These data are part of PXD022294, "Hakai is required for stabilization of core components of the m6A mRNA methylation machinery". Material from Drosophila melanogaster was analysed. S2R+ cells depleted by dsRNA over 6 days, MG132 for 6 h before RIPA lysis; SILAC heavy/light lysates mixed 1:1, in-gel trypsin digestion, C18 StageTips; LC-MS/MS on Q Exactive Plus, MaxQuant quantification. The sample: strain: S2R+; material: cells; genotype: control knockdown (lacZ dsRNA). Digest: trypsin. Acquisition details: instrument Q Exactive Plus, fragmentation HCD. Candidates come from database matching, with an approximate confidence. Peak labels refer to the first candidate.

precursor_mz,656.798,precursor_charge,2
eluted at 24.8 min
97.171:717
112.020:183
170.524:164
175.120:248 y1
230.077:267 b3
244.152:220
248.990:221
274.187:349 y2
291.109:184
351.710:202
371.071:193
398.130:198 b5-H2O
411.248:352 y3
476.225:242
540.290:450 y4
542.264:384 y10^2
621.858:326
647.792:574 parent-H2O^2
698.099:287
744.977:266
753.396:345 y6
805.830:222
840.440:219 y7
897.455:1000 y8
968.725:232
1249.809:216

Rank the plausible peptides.
1) GGDGEGSNVEHVR	99%

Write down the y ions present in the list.
y1, y2, y3, y4, y6, y7, y8 and y10.

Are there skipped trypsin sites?
No missed cleavages.